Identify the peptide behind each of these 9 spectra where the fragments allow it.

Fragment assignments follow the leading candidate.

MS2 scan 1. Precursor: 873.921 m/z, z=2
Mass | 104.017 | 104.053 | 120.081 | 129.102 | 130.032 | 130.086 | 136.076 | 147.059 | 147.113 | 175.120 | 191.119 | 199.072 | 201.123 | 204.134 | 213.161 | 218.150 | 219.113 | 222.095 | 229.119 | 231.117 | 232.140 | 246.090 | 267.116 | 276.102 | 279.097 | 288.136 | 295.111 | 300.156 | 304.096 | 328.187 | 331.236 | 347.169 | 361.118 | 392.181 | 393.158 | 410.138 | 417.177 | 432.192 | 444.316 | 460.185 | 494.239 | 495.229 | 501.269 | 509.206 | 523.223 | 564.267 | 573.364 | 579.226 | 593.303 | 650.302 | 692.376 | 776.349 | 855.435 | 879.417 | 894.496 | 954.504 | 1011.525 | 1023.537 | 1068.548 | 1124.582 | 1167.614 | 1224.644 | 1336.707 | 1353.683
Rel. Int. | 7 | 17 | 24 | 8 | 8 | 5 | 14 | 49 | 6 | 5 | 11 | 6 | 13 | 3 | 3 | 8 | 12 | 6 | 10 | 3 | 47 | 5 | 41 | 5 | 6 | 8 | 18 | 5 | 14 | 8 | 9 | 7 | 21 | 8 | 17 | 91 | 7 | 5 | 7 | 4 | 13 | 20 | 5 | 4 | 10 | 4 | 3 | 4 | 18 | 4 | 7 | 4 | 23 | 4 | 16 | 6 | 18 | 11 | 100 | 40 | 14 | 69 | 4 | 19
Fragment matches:
ion	m/z
y1	175.120
y2	232.140
y3	347.169
y4	494.239
y5	593.303
y6	692.376
y7	855.435
y8	954.504
y9	1011.525
y10	1068.548
y11	1167.614
y12	1224.644
y13	1353.683
b2	219.113
b3	393.158
b5	579.226
a2	191.119
AC[+71.0371] internal	246.090
C[+71.0371]E-CO internal	276.102
C[+71.0371]E internal	304.096
C[+71.0371]EG internal	361.118
C[+71.0371]EGV internal	460.185
imm. F	120.081
imm. Y	136.076
Ranking: {"FAC[+71.0371]EGVGGVYVVFDGR at M+1": 0.90}

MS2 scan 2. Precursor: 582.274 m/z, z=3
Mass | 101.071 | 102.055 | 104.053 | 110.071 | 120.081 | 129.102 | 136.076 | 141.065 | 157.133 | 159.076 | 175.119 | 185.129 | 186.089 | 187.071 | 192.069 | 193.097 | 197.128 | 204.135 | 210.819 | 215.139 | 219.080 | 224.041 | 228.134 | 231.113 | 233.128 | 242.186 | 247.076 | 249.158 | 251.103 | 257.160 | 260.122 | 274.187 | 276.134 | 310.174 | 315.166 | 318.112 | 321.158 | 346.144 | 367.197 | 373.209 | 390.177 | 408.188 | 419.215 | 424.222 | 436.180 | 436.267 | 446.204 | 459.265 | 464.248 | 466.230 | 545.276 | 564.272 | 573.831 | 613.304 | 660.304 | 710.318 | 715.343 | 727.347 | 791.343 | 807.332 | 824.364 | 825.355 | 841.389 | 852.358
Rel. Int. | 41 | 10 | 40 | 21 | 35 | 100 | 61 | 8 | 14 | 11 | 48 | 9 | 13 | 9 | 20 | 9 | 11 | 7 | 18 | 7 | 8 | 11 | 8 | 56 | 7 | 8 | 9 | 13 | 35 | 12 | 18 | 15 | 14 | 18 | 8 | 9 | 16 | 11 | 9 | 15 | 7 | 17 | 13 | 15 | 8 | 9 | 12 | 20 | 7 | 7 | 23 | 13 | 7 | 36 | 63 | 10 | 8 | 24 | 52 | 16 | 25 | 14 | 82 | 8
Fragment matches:
ion	m/z
y1	175.119
y2	274.187
y4	459.265
y6	613.304
y7	727.347
y8	841.389
b3	315.166
b4	446.204
b5	545.276
b6	660.304
b7	791.343
y2-NH3	257.160
y7-NH3	710.318
y8-NH3	824.364
GEM internal	318.112
MVD internal	346.144
imm. Q	101.071
imm. E	102.055
imm. M	104.053
Ranking: {"KGEMVDMINNGN[-17.0265]GQVR": 0.70}

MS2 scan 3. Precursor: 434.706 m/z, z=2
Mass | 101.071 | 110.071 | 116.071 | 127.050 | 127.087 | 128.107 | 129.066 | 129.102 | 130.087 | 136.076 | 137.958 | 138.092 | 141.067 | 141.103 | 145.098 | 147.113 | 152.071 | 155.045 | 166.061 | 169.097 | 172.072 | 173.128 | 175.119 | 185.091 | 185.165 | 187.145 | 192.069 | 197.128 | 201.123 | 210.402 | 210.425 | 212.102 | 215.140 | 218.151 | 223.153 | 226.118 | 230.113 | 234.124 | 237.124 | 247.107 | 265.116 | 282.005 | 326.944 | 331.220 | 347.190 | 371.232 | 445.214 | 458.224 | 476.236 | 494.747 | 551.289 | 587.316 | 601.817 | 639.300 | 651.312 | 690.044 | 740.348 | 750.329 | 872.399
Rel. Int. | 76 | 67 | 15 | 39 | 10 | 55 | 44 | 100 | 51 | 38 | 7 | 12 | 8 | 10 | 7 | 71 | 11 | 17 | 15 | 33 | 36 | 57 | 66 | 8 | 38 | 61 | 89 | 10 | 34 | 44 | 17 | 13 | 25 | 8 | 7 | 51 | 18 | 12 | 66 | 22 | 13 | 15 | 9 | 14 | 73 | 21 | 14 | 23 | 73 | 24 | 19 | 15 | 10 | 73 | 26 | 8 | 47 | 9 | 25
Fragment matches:
ion	m/z
y1	147.113
y3	347.190
y4	476.236
y5	639.300
y6	740.348
b2	129.066
b3	230.113
y1-H2O	129.102
y1-NH3	130.087
y4-H2O	458.224
b3-H2O	212.102
a2	101.071
imm. Y	136.076
Ranking: {"GATYEGE[+14.0157]K": 0.85}

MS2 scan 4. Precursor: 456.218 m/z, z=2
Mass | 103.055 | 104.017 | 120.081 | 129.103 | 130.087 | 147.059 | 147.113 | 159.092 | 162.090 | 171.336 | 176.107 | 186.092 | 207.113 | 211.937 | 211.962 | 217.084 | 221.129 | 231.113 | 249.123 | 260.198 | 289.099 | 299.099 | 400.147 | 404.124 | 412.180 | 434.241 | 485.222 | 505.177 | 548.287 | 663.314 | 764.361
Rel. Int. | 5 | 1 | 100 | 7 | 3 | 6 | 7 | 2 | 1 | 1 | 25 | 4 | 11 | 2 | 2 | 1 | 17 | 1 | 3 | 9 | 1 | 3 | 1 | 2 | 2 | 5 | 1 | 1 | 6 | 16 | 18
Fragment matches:
ion	m/z
y1	147.113
y2	260.198
y3	434.241
y4	548.287
y5	663.314
y6	764.361
b2	249.123
y1-H2O	129.103
y1-NH3	130.087
b2-H2O	231.113
a2	221.129
TD internal	217.084
NC[+71.0371] internal	289.099
DNC[+71.0371] internal	404.124
imm. F	120.081
Ranking: {"FTDNC[+71.0371]LK": 0.90}

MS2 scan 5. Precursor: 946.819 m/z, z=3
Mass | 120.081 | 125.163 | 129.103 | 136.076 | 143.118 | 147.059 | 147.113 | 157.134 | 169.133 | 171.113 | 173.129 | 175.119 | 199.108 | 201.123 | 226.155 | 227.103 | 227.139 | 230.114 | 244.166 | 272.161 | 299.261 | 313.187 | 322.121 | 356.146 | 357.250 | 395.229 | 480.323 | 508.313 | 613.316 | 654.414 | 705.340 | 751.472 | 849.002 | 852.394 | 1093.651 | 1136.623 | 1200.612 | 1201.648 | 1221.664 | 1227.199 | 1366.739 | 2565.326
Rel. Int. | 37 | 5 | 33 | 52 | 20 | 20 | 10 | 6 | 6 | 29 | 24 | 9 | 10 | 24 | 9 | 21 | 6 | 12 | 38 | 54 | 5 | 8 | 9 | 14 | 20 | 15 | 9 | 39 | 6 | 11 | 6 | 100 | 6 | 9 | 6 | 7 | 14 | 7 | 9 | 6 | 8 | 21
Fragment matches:
ion	m/z
y1	147.113
y2	244.166
y3	357.250
y6	654.414
y7	751.472
y12	1366.739
b2	201.123
b3	272.161
y1-H2O	129.103
y2-H2O	226.155
y2-NH3	227.139
a2	173.129
VA-CO internal	143.118
VA internal	171.113
AIQ internal	313.187
FC[+71.0371] internal	322.121
LPPS internal	395.229
PPSLL internal	508.313
imm. F	120.081
imm. Y	136.076
Ranking: {"TVAIQSFEDLGYFC[+71.0371]VDNLPPSLLPK at M+1": 0.90}

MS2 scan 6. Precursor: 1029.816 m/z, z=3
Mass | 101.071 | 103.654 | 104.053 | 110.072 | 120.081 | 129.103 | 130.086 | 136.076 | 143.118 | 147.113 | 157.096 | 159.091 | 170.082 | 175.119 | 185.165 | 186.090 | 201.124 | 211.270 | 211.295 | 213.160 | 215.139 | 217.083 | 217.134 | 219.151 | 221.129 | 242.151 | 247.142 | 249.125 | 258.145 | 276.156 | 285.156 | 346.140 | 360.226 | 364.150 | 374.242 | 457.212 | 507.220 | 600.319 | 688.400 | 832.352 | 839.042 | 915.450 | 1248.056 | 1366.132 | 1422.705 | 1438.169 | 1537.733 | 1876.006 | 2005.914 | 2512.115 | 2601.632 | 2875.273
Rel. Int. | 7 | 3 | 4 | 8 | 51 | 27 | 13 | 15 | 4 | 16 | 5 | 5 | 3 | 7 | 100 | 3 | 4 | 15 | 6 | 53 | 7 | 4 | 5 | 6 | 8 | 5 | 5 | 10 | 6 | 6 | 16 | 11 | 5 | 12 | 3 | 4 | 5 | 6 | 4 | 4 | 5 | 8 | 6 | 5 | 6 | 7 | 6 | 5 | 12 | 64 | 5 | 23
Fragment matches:
ion	m/z
y1	147.113
y2	276.156
y11	1422.705
y12	1537.733
y16	2005.914
y20	2512.115
y23	2875.273
b2	213.160
b3	360.226
y1-H2O	129.103
y1-NH3	130.086
y2-H2O	258.145
y20-NH3 2+	1248.056
a2	185.165
TD internal	217.083
VF-CO internal	219.151
FT-CO internal	221.129
VF internal	247.142
FT internal	249.125
FTD-H2O internal	346.140
FTD internal	364.150
DPFF internal	507.220
imm. H	110.072
imm. F	120.081
Ranking: {"LVFTDPFFDHDTN[+0.9840]DFEEELRPFVEK": 0.85}

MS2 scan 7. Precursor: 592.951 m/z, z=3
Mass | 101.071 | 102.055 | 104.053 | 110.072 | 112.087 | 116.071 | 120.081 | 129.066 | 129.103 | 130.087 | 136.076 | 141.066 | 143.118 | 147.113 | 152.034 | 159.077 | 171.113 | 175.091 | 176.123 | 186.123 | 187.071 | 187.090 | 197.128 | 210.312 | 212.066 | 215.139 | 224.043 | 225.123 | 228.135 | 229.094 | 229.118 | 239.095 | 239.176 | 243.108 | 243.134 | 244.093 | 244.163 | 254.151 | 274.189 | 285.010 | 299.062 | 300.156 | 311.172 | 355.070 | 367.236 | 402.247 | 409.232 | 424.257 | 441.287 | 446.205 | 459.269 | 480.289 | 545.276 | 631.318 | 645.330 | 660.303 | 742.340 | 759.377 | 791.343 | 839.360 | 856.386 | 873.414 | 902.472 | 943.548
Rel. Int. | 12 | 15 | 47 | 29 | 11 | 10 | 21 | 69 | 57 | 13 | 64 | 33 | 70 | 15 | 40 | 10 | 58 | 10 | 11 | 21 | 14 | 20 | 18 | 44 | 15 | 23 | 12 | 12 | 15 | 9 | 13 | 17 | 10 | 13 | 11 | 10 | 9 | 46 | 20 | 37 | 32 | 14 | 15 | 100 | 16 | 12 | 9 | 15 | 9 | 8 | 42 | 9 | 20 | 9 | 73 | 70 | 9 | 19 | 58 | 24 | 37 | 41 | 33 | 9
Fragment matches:
ion	m/z
y2	274.189
y6	645.330
y7	759.377
y8	873.414
b2	186.123
b4	446.205
b5	545.276
b6	660.303
b7	791.343
y7-NH3	742.340
y8-NH3	856.386
GNG internal	229.094
GE[+14.0157]V internal	300.156
imm. E	102.055
imm. M	104.053
imm. R-NH3	112.087
Ranking: {"KGEMVDMINNGNGE[+14.0157]VR": 0.80}

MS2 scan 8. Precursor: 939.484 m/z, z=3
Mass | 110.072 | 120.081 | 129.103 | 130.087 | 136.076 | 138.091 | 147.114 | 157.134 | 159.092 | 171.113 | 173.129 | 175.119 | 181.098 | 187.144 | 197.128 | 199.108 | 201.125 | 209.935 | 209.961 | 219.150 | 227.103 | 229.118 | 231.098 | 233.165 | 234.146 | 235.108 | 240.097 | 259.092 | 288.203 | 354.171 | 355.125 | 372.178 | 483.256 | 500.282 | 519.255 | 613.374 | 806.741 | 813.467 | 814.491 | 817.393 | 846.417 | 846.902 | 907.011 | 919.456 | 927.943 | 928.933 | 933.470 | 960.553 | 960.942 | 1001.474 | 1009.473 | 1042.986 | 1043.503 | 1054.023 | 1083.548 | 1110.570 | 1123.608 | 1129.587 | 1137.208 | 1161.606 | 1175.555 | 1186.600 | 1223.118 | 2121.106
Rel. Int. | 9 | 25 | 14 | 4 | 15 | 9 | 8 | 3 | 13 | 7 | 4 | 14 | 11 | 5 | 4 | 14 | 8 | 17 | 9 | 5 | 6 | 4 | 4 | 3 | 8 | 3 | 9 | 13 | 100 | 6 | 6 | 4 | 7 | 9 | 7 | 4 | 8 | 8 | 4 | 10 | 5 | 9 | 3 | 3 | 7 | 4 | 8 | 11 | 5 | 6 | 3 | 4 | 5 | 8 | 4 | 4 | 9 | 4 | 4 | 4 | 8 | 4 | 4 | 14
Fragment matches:
ion	m/z
y1	175.119
y2	288.203
y4	500.282
y5	613.374
y8	960.553
y9	1123.608
y17	2121.106
y18 2+	1129.587
y19 2+	1186.600
b2	259.092
b3	372.178
b14 2+	846.417
b15 2+	927.943
b16 2+	1001.474
y4-NH3	483.256
b3-H2O	354.171
b17-H2O 2+	1042.986
b17-NH3 2+	1043.503
a2	231.098
GL internal	171.113
TV-CO internal	173.129
TV internal	201.125
DI internal	229.118
imm. H	110.072
imm. F	120.081
imm. Y	136.076
imm. W	159.092
Ranking: {"EEIANHGLERDIWQYFTVLPDIR at M+2": 0.99}

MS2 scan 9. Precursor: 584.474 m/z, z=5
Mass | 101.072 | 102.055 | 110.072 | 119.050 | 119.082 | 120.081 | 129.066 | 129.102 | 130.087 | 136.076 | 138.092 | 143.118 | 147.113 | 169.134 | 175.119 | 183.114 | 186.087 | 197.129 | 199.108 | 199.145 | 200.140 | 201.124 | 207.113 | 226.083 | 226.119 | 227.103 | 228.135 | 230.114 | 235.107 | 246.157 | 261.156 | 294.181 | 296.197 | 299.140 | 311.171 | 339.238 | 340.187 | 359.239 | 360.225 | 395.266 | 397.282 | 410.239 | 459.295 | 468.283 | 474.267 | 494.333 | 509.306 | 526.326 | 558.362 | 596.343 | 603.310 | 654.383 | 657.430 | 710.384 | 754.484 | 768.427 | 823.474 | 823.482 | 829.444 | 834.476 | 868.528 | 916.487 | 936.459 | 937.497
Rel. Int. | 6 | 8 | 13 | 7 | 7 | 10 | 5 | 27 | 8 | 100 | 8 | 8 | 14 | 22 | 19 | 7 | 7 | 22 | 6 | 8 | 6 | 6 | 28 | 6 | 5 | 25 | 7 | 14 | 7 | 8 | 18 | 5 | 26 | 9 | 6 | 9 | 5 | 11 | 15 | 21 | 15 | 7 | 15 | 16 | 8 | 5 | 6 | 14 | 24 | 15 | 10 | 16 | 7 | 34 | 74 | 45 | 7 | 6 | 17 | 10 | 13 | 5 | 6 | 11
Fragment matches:
ion	m/z
y1	175.119
y2	246.157
y3	359.239
y4	474.267
y5	603.310
y8	916.487
b2	235.107
a2	207.113
imm. E	102.055
imm. H	110.072
imm. Y	136.076
Ranking: {"YAEGYPGKRYYGGC[+71.0371]EHVDVVEDIAR at M+1": 0.85}

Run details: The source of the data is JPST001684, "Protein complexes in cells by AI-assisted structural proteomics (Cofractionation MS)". Biological source: Bacillus subtilis subsp. subtilis str. 168. Enzyme: trypsin. These spectra were measured on Q Exactive.